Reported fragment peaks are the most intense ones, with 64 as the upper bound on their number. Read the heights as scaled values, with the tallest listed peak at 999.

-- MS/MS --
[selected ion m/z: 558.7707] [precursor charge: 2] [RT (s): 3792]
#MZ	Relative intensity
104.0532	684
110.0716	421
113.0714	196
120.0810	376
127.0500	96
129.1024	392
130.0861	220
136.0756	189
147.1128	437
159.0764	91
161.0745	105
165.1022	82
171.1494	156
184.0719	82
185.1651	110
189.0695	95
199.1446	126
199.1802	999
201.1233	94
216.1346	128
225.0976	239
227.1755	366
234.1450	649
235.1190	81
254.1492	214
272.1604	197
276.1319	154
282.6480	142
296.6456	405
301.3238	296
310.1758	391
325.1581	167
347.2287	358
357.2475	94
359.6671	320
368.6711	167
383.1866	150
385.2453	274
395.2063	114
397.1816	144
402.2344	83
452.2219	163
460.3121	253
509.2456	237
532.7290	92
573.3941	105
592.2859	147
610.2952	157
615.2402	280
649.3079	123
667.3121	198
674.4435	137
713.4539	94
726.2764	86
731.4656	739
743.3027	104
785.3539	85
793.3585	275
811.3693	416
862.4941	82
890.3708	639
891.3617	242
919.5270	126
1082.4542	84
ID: LIFQSCDYK (prob. 99%)
PTMs: none; Theoretical neutral mass: 1115.5321 Da; Error: -4.7 ppm; Explained intensity: 30%; Cleavages seen: 5 of 8; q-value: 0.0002; Source protein: Ankyrin repeat and sterile alpha motif domain-containing protein 1B (Anks1b, Q8BIZ1); Location: 1054-1062; Precursor neutral mass: 1115.527 Da
Identified fragments: 199.1802 a(2), 890.3708 y(7), 147.1128 y(1), 129.1024 y(1)-H2O, 310.1758 y(2), 120.0810 imm F, 227.1755 b(2), 615.2402 y(5), 130.0861 y(1)-NH3, 136.0756 imm Y, 743.3027 y(6), 726.2764 y(6)-NH3

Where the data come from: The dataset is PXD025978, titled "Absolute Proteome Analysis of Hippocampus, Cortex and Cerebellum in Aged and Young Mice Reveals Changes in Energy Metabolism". The origin of the sample is Mus musculus. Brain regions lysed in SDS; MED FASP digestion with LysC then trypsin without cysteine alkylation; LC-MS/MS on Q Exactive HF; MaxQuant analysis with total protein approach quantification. Experimental condition: strain: C57BL/10J; extract: SDS lysate, MED FASP LysC and trypsin digest. Digestion was done with trypsin. The spectra come from Q Exactive HF, and fragmentation was by HCD.